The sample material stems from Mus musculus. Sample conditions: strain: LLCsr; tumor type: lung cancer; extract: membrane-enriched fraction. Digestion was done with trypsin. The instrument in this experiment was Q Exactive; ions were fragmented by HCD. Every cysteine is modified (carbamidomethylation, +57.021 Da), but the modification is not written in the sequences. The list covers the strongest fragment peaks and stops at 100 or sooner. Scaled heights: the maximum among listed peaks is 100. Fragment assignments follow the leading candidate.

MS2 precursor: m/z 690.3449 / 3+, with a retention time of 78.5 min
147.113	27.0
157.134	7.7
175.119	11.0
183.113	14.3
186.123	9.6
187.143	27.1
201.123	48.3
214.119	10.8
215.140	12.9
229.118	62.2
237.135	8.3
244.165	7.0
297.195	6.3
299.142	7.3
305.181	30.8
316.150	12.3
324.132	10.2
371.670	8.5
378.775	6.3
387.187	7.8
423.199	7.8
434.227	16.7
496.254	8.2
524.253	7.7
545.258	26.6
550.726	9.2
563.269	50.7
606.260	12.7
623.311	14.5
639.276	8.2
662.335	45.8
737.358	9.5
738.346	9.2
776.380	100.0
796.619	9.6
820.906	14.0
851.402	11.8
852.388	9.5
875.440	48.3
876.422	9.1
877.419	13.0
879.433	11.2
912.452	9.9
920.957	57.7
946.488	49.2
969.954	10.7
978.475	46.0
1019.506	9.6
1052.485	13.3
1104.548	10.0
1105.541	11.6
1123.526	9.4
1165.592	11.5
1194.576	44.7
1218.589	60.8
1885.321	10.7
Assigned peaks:
y1 +K	147.113
y3 +GT	305.181
y4 +E	434.227
y5 +E	563.269
y6 +V	662.335
y7 +N	776.380
y8 +V	875.440
y9 +A	946.488
y11 +SA	1104.548
y12 +N	1218.589
y16²⁺	820.906
y18²⁺ +SI	920.957
y19²⁺ +D	978.475
b2 +ID	229.118
b3 +S	316.150
b10	1052.485
b11 +A	1123.526
b12 +A	1194.576
y5-H2O	545.258
y18-NH3²⁺	912.452
y19-NH3²⁺	969.954
b11-H2O	1105.541
a2	201.123
int. VN-CO	186.123
int. VN	214.119
int. HV	237.135
int. ADH	324.132
int. DSIA	387.187
int. ADHV	423.199
Proposed sequence: IDSIADHVNSAAVNVEEGTK - confident
Modifications: none | Formula: C86H141N25O34 | Bond coverage: 15 of 19 | Order not fixed by the main ion series: A5-V8, G18-T19